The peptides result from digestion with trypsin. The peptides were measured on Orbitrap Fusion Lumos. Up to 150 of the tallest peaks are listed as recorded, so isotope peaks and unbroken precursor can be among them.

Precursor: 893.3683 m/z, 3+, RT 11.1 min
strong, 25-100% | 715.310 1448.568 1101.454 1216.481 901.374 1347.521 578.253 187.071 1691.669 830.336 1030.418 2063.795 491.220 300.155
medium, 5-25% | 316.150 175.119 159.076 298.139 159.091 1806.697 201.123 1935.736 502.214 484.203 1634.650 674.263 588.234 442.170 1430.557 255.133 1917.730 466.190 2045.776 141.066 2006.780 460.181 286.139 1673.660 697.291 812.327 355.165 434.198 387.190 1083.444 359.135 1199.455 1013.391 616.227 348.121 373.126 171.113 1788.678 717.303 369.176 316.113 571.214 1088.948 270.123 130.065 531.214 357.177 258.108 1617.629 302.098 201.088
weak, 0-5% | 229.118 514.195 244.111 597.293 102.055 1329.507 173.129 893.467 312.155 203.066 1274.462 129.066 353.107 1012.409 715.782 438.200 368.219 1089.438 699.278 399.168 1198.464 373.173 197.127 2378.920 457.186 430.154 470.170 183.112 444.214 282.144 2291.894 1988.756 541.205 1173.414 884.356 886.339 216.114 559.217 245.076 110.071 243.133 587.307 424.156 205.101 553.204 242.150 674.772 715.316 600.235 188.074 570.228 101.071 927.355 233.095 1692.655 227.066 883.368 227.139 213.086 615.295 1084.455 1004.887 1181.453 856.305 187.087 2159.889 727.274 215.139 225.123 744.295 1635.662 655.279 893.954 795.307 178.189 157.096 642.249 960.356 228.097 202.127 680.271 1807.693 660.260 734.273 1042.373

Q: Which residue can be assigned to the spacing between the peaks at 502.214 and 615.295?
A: For a gap of 113.081, the match is leucine or isoleucine (L/I), with residue mass 113.084.

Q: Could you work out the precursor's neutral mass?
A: With 1.00728 as the proton mass, (m/z − 1.00728) × 3 = 2677.083 Da.

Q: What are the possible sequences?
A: GELSDLGAEDGWTMDAEADHSGGSDR
ID confidence: 99%

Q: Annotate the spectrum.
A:
715.310: y7
1448.568: y14
1101.454: y11
1216.481: y12
901.374: y9
1347.521: y13
578.253: y6
187.071: b2
1691.669: y16
830.336: y8
1030.418: y10
2063.795: y20
491.220: y5
300.155: b3
316.150: internal LSD
175.119: y1
159.076: a2
298.139: internal LSD-H2O
159.091: W immonium
1806.697: y17
201.123: internal LS
1935.736: y18
502.214: b5
484.203: b5-H2O
1634.650: y15
674.263: y13^2
1430.557: y14-H2O
1917.730: y18-H2O
2045.776: y20-H2O
2006.780: y19
460.181: internal DGWT
286.139: internal DLG
1673.660: y16-H2O
812.327: y8-H2O
434.198: y4
387.190: b4
1083.444: y11-H2O
359.135: internal DGW
1199.455: y12-NH3
1013.391: y10-NH3
348.121: internal TMD
171.113: internal LG
1788.678: y17-H2O
369.176: b4-H2O
316.113: internal AED
1088.948: y21^2
357.177: internal DLGA
258.108: internal GAE
1617.629: y15-NH3
302.098: internal EDG
201.088: internal AE
229.118: internal DL
102.055: E immonium
1329.507: y13-H2O
173.129: internal LS-CO
203.066: internal SD
129.066: internal GA
1012.409: y10-H2O
715.782: y14-H2O^2
1198.464: y12-H2O
373.173: internal SDLG
2378.920: y23
183.112: internal LS-H2O
282.144: b3-H2O
2291.894: y22
1988.756: y19-H2O
884.356: y9-NH3
245.076: internal ED
110.071: H immonium
243.133: internal EL
587.307: a6
205.101: internal TM-CO
242.150: internal LGA
600.235: y12-NH3^2
188.074: b2+i
101.071: internal GA-CO
233.095: internal TM
227.066: internal ED-H2O
883.368: y9-H2O
615.295: b6
1084.455: y11-H2O+i
1181.453: y23-NH3^2
215.139: internal EL-CO
225.123: internal EL-H2O
1635.662: y15+i
202.127: internal LS+i
1807.693: y17+i

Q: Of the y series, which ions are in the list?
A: y1, y4, y5, y6, y7, y8, y9, y10, y11, y12, y13, y14, y15, y16, y17, y18, y19, y20, y21, y22 and y23.

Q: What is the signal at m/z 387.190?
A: That's b4 at m/z 387.190, in other words the first 4 residues (GELS), charge 1+.

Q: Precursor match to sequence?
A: Calc. m/z 893.3684, error -0.1 ppm.